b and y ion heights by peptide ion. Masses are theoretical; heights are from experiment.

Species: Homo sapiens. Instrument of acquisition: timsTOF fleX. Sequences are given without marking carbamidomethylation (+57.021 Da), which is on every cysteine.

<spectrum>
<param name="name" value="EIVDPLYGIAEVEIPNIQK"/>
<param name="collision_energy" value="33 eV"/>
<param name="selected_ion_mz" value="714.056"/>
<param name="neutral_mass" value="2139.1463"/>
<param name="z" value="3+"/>
<x>243.134 275.171 457.229 470.777 535.298 554.282 599.351 667.366 712.435 830.429 841.478 842.469 887.451 899.983 940.546 1000.535 1069.589 1071.572 1140.626 1200.615 1299.683 1310.731 1473.795</x>
<relInt>344 409 357 623 460 383 999 71 597 564 700 513 850 448 234 422 195 169 298 84 402 311 156</relInt>
<ann>"b2" "y2" "b4" "y8^2" "y9^2" "b5" "y5" "b6" "y6" "b7" "y7" "y15^2" "b8" "y16^2" "y8" "b9" "y9" "b10" "y10" "b11" "b12" "y12" "y13"</ann>
</spectrum>

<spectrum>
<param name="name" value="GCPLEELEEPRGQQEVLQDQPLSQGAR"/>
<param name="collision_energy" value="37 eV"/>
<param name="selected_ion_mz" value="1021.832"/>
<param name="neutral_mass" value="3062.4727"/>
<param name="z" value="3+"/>
<x>428.196 518.268 557.239 686.281 728.405 799.365 856.464 928.408 971.490 982.973 1004.022 1047.002 1057.451 1099.549 1168.545 1189.607 1212.633 1254.128 1273.613 1311.702</x>
<relInt>783 585 477 621 684 405 504 441 729 999 99 693 90 441 810 549 801 486 891 225</relInt>
<ann>"b4" "y5" "b5" "b6" "y7" "b7" "y8" "b8" "y9" "b17^2" "y18^2" "b18^2" "b9" "y10" "b20^2" "y21^2" "y11" "y22^2" "b22^2" "y12"</ann>
</spectrum>

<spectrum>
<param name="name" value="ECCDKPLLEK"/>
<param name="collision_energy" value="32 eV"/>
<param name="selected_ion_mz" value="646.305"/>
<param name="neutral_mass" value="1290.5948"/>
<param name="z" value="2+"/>
<x>276.155 290.081 389.239 450.111 502.324 565.138 599.376 693.233 727.471 790.286 842.498 903.370 1002.529 1016.454 1145.497 1162.559</x>
<relInt>470 318 584 178 42 267 999 356 711 423 618 300 517 428 390 114</relInt>
<ann>"y2" "b2" "y3" "b3" "y4" "b4" "y5" "b5" "y6" "b6" "y7" "b7" "y8" "b8" "b9" "y9"</ann>
</spectrum>

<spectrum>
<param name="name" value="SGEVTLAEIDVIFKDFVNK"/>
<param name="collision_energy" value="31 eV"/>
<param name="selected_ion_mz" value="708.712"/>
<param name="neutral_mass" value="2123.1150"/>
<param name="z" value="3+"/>
<x>274.103 373.172 474.219 507.293 587.304 622.320 658.341 733.898 750.414 769.417 787.383 825.959 876.483 897.483 926.017 990.538 1010.567 1019.049 1337.746</x>
<relInt>999 262 239 294 256 213 155 265 164 383 268 418 432 69 271 262 227 170 227</relInt>
<ann>"b3" "b4" "b5" "y4" "b6" "y5" "b7" "y12^2" "y6" "y13^2" "b8" "y14^2" "y15^2" "y7" "y16^2" "y17^2" "y8" "y18^2" "y11"</ann>
</spectrum>

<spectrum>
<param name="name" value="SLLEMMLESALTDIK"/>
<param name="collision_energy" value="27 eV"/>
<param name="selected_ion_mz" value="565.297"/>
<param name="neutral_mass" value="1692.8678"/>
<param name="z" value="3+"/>
<x>443.250 476.271 574.291 589.356 660.393 705.331 747.425 818.415 876.467 947.458 989.551 1120.592</x>
<relInt>712 489 298 595 829 468 276 531 542 521 999 457</relInt>
<ann>"b4" "y4" "b5" "y5" "y6" "b6" "y7" "b7" "y8" "b8" "y9" "y10"</ann>
</spectrum>